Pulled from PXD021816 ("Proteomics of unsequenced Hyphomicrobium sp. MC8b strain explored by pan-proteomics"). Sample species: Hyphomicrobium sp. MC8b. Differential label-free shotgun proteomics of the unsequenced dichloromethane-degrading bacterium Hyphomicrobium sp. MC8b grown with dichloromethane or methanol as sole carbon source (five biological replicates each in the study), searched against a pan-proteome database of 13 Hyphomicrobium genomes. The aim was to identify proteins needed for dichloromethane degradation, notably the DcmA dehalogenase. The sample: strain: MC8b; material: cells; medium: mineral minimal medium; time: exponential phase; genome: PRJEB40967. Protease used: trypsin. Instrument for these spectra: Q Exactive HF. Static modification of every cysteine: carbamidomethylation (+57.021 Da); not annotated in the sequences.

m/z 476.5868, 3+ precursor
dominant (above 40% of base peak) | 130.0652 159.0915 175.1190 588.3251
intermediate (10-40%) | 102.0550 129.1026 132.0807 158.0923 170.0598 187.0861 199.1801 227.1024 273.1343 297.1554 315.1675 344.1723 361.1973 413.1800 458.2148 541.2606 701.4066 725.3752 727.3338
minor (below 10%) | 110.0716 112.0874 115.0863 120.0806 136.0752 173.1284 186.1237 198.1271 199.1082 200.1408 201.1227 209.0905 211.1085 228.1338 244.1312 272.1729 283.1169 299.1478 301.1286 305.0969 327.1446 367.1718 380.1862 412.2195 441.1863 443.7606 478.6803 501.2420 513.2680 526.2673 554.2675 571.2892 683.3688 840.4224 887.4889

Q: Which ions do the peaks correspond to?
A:
102.0550 E immonium
112.0874 R-NH3 immonium
158.0923 y1-NH3
159.0915 W immonium
175.1190 y1
186.1237 b2
199.1082 int EP-CO
200.1408 int LN-CO
209.0905 int EP-H2O
227.1024 int EP
228.1338 int LN
273.1343 int NW-CO
297.1554 b3-H2O
301.1286 int NW
315.1675 b3
344.1723 y2-NH3
361.1973 y2
412.2195 b4
413.1800 int PEW
458.2148 y3-NH3
513.2680 a5
526.2673 int PEWL
541.2606 b5
588.3251 y4
701.4066 y5
727.3338 b6
840.4224 b7
887.4889 y6

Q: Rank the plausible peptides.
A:
- KGEPEWLLNWR [0.99]

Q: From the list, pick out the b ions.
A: b2, b3, b4, b5, b6 and b7.

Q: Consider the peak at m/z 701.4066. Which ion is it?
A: The signal at m/z 701.4066 corresponds to y5, namely the last 5 residues (LLNWR), charge 1+.

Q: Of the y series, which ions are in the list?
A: y1, y2, y4, y5 and y6.